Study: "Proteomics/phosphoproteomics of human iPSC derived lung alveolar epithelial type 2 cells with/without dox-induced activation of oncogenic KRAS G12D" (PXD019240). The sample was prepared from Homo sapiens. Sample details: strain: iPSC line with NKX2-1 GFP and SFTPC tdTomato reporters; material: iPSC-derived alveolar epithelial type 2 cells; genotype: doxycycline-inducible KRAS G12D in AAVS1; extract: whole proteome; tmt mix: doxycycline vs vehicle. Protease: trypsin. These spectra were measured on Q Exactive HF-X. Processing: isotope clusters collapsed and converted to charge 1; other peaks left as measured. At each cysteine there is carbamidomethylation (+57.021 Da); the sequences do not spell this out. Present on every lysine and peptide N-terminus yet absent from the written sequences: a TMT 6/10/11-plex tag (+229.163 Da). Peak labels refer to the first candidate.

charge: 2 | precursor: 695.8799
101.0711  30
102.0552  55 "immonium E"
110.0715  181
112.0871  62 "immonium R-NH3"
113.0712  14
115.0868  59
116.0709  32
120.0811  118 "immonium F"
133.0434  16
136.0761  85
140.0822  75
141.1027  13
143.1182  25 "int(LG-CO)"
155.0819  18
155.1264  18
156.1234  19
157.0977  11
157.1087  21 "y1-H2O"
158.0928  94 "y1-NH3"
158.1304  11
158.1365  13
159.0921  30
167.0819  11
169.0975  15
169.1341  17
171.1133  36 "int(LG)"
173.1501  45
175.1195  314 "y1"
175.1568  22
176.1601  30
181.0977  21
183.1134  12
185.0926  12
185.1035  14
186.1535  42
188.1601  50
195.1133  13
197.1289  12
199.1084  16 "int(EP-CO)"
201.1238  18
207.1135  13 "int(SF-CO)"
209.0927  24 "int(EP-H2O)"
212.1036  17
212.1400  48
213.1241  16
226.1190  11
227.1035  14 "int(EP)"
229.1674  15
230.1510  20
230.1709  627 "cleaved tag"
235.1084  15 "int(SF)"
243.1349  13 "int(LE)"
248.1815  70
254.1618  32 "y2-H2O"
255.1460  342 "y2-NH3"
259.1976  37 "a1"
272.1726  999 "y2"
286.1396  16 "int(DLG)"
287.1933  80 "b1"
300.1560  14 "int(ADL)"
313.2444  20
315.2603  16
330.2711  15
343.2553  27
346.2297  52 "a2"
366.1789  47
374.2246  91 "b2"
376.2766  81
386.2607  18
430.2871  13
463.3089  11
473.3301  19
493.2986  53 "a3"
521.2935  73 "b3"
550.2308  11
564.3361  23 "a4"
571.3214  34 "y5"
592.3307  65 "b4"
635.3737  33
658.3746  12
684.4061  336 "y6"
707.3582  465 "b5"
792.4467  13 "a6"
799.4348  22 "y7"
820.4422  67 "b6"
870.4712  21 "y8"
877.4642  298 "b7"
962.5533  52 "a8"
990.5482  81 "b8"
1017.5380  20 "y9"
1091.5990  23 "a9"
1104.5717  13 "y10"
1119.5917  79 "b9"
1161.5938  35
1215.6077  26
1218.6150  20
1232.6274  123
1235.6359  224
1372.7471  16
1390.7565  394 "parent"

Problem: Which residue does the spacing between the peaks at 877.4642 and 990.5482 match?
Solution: The interval measures 113.0840 and matches leucine or isoleucine (L/I), residue mass 113.0841.

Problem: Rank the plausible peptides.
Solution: GSFADLGLEPR
Confidence in the match: high

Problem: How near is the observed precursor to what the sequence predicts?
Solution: Theory gives m/z 695.8800; the error is then -0.2 ppm.

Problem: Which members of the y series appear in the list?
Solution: y1, y2, y5, y6, y7, y8, y9 and y10.

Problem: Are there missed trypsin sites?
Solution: None present.